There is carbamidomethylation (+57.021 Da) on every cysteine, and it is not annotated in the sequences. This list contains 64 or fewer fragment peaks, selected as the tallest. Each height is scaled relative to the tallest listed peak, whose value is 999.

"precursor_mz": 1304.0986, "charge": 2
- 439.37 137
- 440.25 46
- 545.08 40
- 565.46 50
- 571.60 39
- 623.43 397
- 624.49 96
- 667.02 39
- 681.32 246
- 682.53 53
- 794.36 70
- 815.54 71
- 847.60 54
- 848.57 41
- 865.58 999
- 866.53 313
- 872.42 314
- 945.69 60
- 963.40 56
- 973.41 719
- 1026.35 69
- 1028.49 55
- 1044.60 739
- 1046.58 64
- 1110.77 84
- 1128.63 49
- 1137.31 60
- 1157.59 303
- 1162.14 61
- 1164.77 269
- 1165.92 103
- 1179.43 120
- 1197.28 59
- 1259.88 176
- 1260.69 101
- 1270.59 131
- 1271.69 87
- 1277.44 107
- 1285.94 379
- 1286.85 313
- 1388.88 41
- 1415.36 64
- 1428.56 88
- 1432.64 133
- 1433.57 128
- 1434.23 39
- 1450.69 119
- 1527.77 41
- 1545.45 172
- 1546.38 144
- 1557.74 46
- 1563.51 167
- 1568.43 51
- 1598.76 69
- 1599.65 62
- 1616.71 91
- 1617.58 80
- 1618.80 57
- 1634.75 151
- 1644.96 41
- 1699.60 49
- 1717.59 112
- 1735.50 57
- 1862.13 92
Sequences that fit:
1. DVTSLDW[Dioxidation]NSEGTLLATGSYDGFAR [85%]
Theoretical neutral mass: 2606.1773 Da | Explained intensity: 37% | Backbone bonds with an ion: 12 of 23 | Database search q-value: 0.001 | Precursor neutral mass: 2606.183 Da | Order not shown by the fragments: D1-V2, T3-L5, D6-N8, G11-T12, S18-Y19, D20-R24
Peak assignments: 565.46: y5+; 815.54: y7+; 872.42: y8+; 963.40: b8+; 973.41: y9+; 1044.60: y10+; 1046.58: y19++; 1157.59: y11+; 1179.43: b10+; 1197.28: y22++; 1270.59: y12+; 1271.69: y12+ iso1; 1428.56: y14+; 1432.64: b13-H2O+; 1450.69: b13+; 1557.74: y15+; 1616.71: b15-H2O+; 1617.58: b15-H2O+ iso1; 1634.75: b15+

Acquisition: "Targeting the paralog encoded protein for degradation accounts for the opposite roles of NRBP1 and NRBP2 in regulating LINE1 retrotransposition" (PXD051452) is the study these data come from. This sample is of Homo sapiens origin. Conditions of this sample: strain: MCF-7; material: cells; extract: immunoprecipitate, in-gel trypsin digest. Proteolytic enzyme: trypsin. MS2 resolution: low (0.5 m/z tolerance).